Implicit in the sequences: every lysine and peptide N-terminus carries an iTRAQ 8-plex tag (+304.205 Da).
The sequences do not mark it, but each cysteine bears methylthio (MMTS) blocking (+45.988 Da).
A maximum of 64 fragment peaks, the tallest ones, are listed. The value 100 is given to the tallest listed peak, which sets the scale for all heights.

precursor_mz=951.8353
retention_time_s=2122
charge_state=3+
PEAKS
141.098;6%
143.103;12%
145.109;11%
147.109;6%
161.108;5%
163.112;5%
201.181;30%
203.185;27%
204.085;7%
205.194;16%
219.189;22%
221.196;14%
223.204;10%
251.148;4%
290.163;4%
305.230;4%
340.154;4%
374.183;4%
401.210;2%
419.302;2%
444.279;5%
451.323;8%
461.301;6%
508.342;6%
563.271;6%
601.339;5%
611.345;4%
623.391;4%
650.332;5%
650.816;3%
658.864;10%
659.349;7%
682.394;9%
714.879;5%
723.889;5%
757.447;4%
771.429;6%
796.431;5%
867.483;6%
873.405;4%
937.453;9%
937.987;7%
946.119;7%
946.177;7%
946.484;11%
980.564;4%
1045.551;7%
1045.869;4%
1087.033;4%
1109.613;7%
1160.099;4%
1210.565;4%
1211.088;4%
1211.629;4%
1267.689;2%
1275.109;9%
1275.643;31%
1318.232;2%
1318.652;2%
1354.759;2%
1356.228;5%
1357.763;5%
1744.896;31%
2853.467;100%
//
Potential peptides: {"RQAQQERDELADEIANSSGK": "very high, 99%"}
Molecular formula: C103[13C]14H197N37[15N]2O43 | Calculated monoisotopic mass: 2852.4838 Da | Error: +0.1 ppm | Matched intensity: 22% | Bond coverage: 10 of 19 | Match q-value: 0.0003 | Protein: Myosin-9 (MYH9, P35579) | Protein positions: 1697-1716 | Protein's organism: Homo sapiens | Order not shown by the fragments: R1-E6, E9-D12
Annotation: {"451.323": "y(1)", "508.342": "y(2)", "601.339": "b(7) 2+", "650.332": "b(8)-NH3 2+", "658.864": "b(8) 2+", "682.394": "y(4)", "771.429": "b(4)-NH3", "796.431": "y(5)", "867.483": "y(6)", "937.453": "b(13) 2+", "946.177": "precursor-NH3 3+", "980.564": "y(7)", "1045.551": "b(6)", "1109.613": "y(8)", "1744.896": "b(12)"}

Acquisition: The sample originates from Homo sapiens. Sample details: strain: Calu-3; material: cells. The protease used was trypsin. These spectra were measured on TripleTOF 5600.